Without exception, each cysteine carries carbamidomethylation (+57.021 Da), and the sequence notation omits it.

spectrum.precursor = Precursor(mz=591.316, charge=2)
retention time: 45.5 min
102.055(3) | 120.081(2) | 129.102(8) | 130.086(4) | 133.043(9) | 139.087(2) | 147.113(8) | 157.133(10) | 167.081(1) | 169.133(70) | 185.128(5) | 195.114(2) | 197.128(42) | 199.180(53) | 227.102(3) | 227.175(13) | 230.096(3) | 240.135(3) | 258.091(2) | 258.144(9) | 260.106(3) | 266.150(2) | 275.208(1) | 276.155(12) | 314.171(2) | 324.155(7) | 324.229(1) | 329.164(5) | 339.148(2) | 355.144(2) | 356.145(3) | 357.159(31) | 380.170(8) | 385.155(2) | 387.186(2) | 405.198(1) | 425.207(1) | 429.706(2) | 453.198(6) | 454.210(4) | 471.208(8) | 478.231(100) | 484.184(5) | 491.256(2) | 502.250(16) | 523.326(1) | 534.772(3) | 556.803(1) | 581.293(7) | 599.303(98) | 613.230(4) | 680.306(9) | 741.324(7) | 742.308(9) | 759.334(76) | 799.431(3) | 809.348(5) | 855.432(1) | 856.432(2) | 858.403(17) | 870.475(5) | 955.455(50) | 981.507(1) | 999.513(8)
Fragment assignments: 147.11 is y(1); 276.16 is y(2); 405.20 is y(3); 502.25 is y(4); 599.30 is y(5); 759.33 is y(6); 380.17 is y(6)²⁺; 858.40 is y(7); 429.71 is y(7)²⁺; 955.46 is y(8); 478.23 is y(8)²⁺; 534.77 is y(9)²⁺; 227.18 is b(2); 324.23 is b(3); 129.10 is y(1)-H2O; 130.09 is y(1)-NH3; 258.14 is y(2)-H2O; 387.19 is y(3)-H2O; 581.29 is y(5)-H2O; 741.32 is y(6)-H2O; 742.31 is y(6)-NH3; 199.18 is a(2); 169.13 is internal PV-CO; 195.11 is internal PP; 197.13 is internal PV; 227.10 is internal PE; 230.10 is internal CP-CO; 258.09 is internal CP; 260.11 is internal VC; 324.16 is internal PPE; 355.14 is internal CPP; 356.15 is internal PEE; 357.16 is internal PVC; 453.20 is internal PPEE; 454.21 is internal PVCP; 484.18 is internal CPPE; 680.31 is internal PVCPPE; 102.06 is E immonium; 133.04 is C(cam) immonium
Proposed sequence: LLPVCPPEEK (prob. 99%)
PTMs: only the fixed ones
Formula: C53H88N12O16S
Intensity explained: 90%
From protein: Glutathione S-transferase A1 (GSTA1, P08263)
Observed mass: 1180.617 Da

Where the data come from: The sample is from Homo sapiens. Recorded for this sample: method: Q Exactive, LC-MS/MS. Fragmentation was carried out by HCD.